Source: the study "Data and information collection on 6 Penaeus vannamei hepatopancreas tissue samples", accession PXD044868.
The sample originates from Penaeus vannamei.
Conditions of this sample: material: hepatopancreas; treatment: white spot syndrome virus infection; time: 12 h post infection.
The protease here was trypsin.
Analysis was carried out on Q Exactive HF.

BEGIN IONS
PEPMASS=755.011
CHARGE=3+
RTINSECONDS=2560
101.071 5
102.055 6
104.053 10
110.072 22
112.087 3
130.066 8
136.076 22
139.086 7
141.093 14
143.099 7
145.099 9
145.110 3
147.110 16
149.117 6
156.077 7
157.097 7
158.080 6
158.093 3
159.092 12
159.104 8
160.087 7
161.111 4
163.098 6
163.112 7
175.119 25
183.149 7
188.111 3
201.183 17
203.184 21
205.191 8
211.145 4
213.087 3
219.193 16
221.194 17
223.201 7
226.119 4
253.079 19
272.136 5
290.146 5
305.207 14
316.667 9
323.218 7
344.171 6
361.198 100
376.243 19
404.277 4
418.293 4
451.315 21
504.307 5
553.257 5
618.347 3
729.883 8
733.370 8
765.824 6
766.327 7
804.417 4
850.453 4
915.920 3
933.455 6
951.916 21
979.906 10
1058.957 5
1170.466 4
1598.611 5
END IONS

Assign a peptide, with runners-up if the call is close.
[iTRAQ8plex]-AQNDAEMSSMFDRDWR (prob. 0.99)

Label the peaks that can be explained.
361.198 y2 | 175.119 y1 | 951.916 b14++ | 376.243 b1 | 159.092 imm(W) | 104.053 imm(M) | 316.667 y4++ | 733.370 b4 | 766.327 y12++ M+1 | 102.055 imm(E) | 765.824 y12++ | 344.171 y2-NH3 | 933.455 b6 | 101.071 imm(Q) | 504.307 b2 | 804.417 b5 | 618.347 b3 | 158.093 y1-NH3 | 112.087 imm(R-NH3)

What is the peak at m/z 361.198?
m/z 361.198 is identified as y2, representing the last 2 residues (WR), charge 1+.

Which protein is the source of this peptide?
C-type lectin 1 (C7M84_019247, A0A3R7NP07), residues 269 to 284.

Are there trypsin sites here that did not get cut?
1 (after R13).

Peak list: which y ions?
y1, y2, y4 and y12.